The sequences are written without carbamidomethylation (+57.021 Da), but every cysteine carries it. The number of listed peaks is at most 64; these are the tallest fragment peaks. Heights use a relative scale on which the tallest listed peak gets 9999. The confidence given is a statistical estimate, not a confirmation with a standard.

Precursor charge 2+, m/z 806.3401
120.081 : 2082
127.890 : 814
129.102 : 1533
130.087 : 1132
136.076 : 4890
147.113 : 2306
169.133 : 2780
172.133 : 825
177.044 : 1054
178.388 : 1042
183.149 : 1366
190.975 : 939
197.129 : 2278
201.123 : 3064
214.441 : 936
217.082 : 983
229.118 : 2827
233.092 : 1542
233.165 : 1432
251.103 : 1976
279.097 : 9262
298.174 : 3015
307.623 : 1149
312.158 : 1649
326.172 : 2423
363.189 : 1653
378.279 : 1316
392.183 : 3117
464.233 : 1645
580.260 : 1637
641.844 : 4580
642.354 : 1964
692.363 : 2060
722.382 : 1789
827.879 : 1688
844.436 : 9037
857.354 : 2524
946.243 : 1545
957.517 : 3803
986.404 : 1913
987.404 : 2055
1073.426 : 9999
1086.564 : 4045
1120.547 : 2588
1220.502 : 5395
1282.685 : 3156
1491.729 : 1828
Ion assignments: immonium F (120.081) | y1-H2O (129.102) | y1-NH3 (130.087) | immonium Y (136.076) | y1 (147.113) | a2 (251.103) | b2 (279.097) | y3 (363.189) | b3 (392.183) | y4 (464.233) | y7 (857.354) | y8 (986.404) | y8 M+1 (987.404) | y9 (1073.426) | y10 (1220.502)
Hits:
1. YDLFSEDYDTSEK [99%]
Calculated monoisotopic mass: 1610.6624 Da; Error: +2.0 ppm; Share of listed intensity explained: 42%; Precursor neutral mass: 1610.666 Da
Likely also present: EVTPVELPNCNLVK, charge 2, m/z 806.42; its peaks: b2 (229.118) | y7 (844.436) | y8 (957.517) | y9 (1086.564) | y11 (1282.685)

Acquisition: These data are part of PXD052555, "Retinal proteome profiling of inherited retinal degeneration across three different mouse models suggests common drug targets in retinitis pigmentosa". Species sampled: Mus musculus. Sample details: material: retina; genotype: wild type; health: healthy; time: postnatal day 38; setting: dark rearing to postnatal day 28, then cyclic light rearing for 9 days; sex: female. enzyme=trypsin. Mass spectrometer Q Exactive, fragmentation HCD.